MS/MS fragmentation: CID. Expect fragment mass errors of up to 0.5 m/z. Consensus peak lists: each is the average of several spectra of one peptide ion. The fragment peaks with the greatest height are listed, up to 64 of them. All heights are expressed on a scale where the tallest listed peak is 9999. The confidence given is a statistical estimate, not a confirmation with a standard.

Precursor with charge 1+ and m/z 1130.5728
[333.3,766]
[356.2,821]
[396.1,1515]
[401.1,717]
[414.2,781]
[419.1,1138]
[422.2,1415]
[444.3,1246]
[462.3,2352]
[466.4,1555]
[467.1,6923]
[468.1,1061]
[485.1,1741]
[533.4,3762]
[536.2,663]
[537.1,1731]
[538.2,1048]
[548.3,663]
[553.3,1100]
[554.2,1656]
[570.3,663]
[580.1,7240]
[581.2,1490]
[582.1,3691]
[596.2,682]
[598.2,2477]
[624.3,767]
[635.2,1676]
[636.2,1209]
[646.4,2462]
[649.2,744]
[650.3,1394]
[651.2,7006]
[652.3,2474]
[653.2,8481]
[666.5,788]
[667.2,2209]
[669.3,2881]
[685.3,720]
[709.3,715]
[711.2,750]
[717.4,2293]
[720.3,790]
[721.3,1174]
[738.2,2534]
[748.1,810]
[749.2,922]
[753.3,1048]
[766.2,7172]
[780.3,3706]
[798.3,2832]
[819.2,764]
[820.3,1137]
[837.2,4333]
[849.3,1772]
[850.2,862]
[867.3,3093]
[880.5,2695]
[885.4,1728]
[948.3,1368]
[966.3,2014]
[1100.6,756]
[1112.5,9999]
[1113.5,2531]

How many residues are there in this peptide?
Peptide length = 10 residues.

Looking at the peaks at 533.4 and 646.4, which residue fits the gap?
The gap comes to 113.0. The residue that fits is leucine or isoleucine (L/I), residue mass 113.1.

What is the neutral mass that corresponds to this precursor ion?
In daltons, 1129.566, from (m/z − 1.00728) × 1.

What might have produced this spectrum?
SYYALAESVK, 0.99

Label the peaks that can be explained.
462.3 (y(4)) | 533.4 (y(5)) | 646.4 (y(6)) | 717.4 (y(7)) | 880.5 (y(8)) | 485.1 (b(4)) | 598.2 (b(5)) | 669.3 (b(6)) | 798.3 (b(7)) | 885.4 (b(8)) | 444.3 (y(4)-H2O) | 467.1 (b(4)-H2O) | 580.1 (b(5)-H2O) | 651.2 (b(6)-H2O) | 780.3 (b(7)-H2O) | 867.3 (b(8)-H2O) | 966.3 (b(9)-H2O) | 1112.5 (p-H2O) | 468.1 (b(4)-H2O iso1) | 581.2 (b(5)-H2O iso1) | 652.3 (b(6)-H2O iso1)

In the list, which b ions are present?
b4, b5, b6, b7 and b8.

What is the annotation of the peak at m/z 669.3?
The peak at m/z 669.3 comes from b(6), that is, the first 6 residues (SYYALA), charge 1+.

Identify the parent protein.
Tryptophanase (tnaA, P0A853), residues 79 to 88.

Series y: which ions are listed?
y4, y5, y6, y7 and y8.